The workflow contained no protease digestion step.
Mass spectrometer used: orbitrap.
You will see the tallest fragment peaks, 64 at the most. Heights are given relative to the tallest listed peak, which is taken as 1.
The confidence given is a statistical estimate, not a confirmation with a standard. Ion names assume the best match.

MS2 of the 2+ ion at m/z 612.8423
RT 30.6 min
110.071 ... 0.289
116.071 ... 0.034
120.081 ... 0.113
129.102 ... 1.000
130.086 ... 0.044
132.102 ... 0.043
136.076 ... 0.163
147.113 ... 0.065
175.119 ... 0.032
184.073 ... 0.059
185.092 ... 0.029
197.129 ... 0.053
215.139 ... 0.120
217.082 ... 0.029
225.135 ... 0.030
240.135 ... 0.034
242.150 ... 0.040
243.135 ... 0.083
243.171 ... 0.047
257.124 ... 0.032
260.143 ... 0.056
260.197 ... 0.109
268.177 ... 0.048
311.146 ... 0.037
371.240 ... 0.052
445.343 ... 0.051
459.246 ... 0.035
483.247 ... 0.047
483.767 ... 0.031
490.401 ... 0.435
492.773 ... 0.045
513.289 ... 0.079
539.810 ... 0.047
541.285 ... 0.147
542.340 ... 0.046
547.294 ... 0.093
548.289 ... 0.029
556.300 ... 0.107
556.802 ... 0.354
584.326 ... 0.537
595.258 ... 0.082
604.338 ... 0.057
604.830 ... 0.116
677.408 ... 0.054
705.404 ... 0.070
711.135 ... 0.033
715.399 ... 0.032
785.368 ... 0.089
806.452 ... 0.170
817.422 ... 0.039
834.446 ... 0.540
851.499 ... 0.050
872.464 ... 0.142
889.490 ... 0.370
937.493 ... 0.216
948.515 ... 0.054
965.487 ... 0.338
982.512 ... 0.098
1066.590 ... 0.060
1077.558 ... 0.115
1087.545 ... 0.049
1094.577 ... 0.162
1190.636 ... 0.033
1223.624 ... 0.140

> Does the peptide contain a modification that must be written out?
Modifications to report: none.

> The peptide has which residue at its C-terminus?
Leucine or isoleucine (L/I).

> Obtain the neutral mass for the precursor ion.
1223.670 Da; that is (m/z − 1.00728) times 2.

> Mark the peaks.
[(132.102, "y1"), (136.076, "Y immonium"), (243.171, "y2-NH3"), (260.197, "y2"), (268.177, "b2-NH3"), (483.247, "b7(2+)"), (542.340, "b4"), (547.294, "b8(2+)"), (677.408, "a5"), (705.404, "b5"), (806.452, "a6"), (817.422, "b6-NH3"), (834.446, "b6"), (937.493, "a7"), (965.487, "b7")]

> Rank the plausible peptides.
KRKEYEMKL
Assignment confidence: confident, 99%

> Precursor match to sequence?
That is an error of +0.3 ppm, since the calculated m/z is 612.8421.